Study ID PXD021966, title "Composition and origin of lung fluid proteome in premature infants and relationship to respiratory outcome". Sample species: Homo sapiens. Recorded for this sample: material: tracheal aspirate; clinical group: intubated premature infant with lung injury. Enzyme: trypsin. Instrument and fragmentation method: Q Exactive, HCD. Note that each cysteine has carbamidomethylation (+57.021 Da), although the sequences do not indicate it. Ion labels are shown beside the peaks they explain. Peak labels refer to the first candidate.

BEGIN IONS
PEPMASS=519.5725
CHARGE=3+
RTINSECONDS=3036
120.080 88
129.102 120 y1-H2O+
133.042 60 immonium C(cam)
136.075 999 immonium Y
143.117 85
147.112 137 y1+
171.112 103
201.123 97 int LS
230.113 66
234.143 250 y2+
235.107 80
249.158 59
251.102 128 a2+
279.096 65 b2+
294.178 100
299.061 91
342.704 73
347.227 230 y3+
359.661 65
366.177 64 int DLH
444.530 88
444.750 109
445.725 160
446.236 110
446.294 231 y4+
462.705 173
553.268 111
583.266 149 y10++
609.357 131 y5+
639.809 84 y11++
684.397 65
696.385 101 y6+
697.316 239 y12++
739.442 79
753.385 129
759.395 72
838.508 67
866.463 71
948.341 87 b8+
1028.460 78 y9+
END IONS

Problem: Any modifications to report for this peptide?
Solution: No modifications to list.

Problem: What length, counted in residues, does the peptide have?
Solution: 13 amino acid residues.

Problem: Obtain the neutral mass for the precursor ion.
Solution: 1555.696 Da. Working: subtract the proton mass 1.00728 from the m/z, then multiply by 3.

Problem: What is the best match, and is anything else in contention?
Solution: {"YDLHGDCSYVLSK": "99%"}

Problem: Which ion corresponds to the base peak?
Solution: That's immonium Y at m/z 136.075, in other words the immonium ion of tyrosine.